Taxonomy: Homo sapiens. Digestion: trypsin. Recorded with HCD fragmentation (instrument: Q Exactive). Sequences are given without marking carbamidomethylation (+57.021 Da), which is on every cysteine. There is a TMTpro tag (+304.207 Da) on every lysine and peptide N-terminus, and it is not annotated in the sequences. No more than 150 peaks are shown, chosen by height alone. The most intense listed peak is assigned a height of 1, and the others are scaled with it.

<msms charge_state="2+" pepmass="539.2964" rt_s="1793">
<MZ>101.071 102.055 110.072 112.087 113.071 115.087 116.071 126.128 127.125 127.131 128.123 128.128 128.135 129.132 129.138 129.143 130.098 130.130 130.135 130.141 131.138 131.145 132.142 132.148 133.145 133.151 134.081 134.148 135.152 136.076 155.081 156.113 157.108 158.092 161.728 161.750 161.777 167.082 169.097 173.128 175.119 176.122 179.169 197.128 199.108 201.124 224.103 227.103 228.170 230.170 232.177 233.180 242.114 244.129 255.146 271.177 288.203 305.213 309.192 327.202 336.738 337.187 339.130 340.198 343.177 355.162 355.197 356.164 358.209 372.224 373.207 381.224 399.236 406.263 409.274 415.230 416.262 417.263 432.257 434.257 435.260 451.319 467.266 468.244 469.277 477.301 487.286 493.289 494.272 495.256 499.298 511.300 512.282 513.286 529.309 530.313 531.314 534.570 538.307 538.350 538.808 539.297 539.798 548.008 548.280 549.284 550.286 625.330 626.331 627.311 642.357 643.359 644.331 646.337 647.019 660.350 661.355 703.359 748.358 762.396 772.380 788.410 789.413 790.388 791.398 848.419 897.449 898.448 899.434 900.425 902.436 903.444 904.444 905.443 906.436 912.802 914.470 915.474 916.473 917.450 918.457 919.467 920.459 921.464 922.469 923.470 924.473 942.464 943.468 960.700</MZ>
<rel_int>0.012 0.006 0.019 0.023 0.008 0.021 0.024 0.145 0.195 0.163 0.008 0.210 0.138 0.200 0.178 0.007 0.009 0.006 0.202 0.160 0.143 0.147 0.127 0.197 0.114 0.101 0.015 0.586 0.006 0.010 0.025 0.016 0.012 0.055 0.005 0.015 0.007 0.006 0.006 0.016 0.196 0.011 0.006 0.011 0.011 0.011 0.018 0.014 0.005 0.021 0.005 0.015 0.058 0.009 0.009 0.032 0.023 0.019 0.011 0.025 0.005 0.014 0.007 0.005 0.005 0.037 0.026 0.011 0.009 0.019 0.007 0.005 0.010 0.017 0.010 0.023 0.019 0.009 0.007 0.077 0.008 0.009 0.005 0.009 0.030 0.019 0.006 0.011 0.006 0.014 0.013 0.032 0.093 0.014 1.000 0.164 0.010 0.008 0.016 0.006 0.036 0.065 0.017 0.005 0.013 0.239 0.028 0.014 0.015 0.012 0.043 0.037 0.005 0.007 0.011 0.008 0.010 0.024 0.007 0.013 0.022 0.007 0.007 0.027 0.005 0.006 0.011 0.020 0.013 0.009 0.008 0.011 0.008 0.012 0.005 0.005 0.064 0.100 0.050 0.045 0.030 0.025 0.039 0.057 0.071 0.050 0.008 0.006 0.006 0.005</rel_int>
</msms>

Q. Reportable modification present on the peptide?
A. No, none to report.

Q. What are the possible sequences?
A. EDPGSLR, firm, 98%

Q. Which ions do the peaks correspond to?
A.
- 102.055: imm E
- 112.087: imm R-NH3
- 126.128: tag reporter
- 127.125: tag reporter
- 127.131: tag reporter
- 128.123: tag reporter
- 128.128: tag reporter
- 128.135: tag reporter
- 129.132: tag reporter
- 129.138: tag reporter
- 129.143: tag reporter
- 130.130: tag reporter
- 130.135: tag reporter
- 130.141: tag reporter
- 131.138: tag reporter
- 131.145: tag reporter
- 132.142: tag reporter
- 132.148: tag reporter
- 133.145: tag reporter
- 133.151: tag reporter
- 134.148: tag reporter
- 135.152: tag reporter
- 155.081: internal PG
- 157.108: y1-H2O
- 158.092: y1-NH3
- 173.128: internal SL-CO
- 175.119: y1
- 176.122: y1 isotope
- 201.124: internal SL
- 224.103: internal PGS-H2O
- 242.114: internal PGS
- 271.177: y2-NH3
- 288.203: y2
- 305.213: tag ion
- 355.197: internal PGSL
- 358.209: y3-NH3
- 406.263: a1
- 415.230: y4-NH3
- 432.257: y4
- 434.257: b1
- 435.260: b1 isotope
- 511.300: y5-H2O
- 512.282: y5-NH3
- 513.286: y5-NH3 isotope
- 529.309: y5
- 530.313: y5 isotope
- 531.314: y5 2nd isotope
- 539.297: parent 2+
- 539.798: parent 2+ isotope
- 549.284: b2
- 550.286: b2 isotope
- 626.331: y6-H2O
- 627.311: y6-NH3
- 644.331: y6
- 646.337: b3
- 703.359: b4
- 762.396: a5
- 772.380: b5-H2O
- 790.388: b5
- 791.398: b5 isotope